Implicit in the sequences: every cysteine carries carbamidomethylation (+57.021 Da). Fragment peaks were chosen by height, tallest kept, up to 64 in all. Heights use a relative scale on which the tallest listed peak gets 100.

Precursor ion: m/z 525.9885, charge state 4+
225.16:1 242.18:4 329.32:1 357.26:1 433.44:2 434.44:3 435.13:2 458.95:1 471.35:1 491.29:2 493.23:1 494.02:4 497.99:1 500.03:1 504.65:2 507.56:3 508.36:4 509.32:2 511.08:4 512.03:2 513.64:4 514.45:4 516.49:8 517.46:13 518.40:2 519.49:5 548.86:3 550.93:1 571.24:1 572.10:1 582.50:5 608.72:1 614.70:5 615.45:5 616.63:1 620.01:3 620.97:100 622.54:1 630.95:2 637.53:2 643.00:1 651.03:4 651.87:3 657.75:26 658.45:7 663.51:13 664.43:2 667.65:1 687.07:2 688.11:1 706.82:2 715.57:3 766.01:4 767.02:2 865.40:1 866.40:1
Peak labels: 615.45: y9(2+) | 651.03: y10(2+) | 715.57: y11(2+) | 766.01: y12(2+) | 620.97: y15(3+) | 663.51: y16(3+) | 242.18: b2 | 657.75: y16-NH3(3+) or y16-H2O(3+)
Suggested sequence: LQDTLTEAEDHRQNCDR (confident, 99%)
Mods: only the fixed ones
Calculated monoisotopic mass: 2099.9290 Da
Precursor mass error: -2.0 ppm
Explained intensity: 56%
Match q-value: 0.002
Precursor neutral mass: 2099.925 Da
Stretches of unproven order: D3-L5, E9-R17

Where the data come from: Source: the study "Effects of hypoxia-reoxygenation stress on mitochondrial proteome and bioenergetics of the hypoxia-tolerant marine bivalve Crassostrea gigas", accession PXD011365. The analysed material came from Magallana gigas. The sample: material: gill mitochondria; extract: phosphoprotein-enriched mitochondrial proteins. Digestion: trypsin. Fragments were measured at unit resolution, so match them within 0.5 m/z.